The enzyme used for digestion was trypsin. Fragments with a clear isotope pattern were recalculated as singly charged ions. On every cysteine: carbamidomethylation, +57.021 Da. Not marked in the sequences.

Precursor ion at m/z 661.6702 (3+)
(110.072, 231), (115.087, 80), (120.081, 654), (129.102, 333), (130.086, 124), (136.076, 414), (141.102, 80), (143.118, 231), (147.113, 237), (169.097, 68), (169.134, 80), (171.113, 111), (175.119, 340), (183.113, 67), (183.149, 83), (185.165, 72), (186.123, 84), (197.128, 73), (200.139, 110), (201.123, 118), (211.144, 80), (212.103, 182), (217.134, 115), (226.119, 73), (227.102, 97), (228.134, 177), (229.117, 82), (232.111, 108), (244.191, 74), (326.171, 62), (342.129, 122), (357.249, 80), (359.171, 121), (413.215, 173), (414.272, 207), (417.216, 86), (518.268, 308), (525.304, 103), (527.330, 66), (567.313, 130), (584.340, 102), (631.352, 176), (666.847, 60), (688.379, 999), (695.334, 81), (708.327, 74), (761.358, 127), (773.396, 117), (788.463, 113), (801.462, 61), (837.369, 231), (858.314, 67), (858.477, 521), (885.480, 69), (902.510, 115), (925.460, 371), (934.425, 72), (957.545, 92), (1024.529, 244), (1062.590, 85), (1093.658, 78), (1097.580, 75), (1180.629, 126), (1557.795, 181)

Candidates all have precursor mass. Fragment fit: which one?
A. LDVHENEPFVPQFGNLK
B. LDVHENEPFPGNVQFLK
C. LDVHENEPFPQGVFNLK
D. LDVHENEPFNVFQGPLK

D
Totals of matched b and y ions: 6 for A, 6 for B, 6 for C and 9 for D.

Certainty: 0.99
Fragment annotation:
147.113  y1
357.249  y3
414.272  y4
788.463  y7
902.510  y8
229.117  b2
708.327  b6
837.369  b7
934.425  b8
129.102  y1-18
130.086  y1-17
525.304  y5-17
885.480  y8-17
201.123  a2
359.171  int(PFN)
110.072  immonium H
120.081  immonium F